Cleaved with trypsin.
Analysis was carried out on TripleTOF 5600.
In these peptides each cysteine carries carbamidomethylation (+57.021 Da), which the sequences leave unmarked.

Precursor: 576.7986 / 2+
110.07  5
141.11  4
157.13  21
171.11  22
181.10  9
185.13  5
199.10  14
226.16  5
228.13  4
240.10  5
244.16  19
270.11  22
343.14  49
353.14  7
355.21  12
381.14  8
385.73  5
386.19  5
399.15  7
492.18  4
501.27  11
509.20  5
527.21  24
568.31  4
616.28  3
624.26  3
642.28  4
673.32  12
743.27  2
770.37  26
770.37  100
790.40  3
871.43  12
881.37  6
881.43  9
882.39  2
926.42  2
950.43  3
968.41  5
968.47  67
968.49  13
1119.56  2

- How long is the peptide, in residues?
  Residues: 11.

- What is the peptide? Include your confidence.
  #1 ALPTPGDEQPK (confidence 99%)

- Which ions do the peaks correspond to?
  157.13 -> a2, 185.13 -> b2, 244.16 -> y2, 270.11 -> int(PGD), 399.15 -> int(PGDE), 501.27 -> y4, 527.21 -> int(PGDEQ), 624.26 -> int(PGDEQP), 673.32 -> y6, 770.37 -> y7, 871.43 -> y8, 968.47 -> y9

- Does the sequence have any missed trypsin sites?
  No missed sites.

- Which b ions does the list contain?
  b2.